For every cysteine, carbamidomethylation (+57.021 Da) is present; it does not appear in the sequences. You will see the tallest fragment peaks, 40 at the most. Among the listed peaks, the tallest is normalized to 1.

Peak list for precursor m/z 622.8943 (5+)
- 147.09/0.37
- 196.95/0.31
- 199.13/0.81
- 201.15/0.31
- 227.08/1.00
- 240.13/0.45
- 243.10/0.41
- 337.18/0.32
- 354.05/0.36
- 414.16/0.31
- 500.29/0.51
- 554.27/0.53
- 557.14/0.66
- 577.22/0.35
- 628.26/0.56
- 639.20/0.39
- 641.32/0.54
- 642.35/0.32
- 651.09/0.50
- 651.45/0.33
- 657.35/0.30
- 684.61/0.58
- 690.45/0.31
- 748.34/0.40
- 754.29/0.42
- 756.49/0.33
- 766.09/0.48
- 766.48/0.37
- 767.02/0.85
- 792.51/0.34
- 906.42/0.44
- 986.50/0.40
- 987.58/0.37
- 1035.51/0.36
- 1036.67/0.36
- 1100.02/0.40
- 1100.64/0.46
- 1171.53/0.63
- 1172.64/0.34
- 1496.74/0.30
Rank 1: NQQEGVCPEGSIDNSPVKWCALSHLER
Confidence in the match: 99%
Theoretical neutral mass: 3109.4346 Da; Error: +0.2 ppm; Explained intensity: 36%; Taxon: Mus musculus; Observed mass: 3109.435 Da; Residues whose order the peaks leave open: N1-Q2, Q3-E4, V6-P8, G10-S15, P16-K18, W19-A21, H24-R27
Peak annotations:
y4+	554.27
y5+	641.32
y6+	754.29
y9+	1171.53
y12++	748.34
y18++	1035.51
y18+++	690.45
y19++	1100.02
b2+	243.10
b4+	500.29
b5+	557.14
b6-NH3+	639.20
y15++ or b17++	906.42
y9+ isotope	1172.64

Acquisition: The biological material was derived from Mus musculus. The sample was digested using trypsin. Fragments were measured at unit resolution, so match them within 0.5 m/z.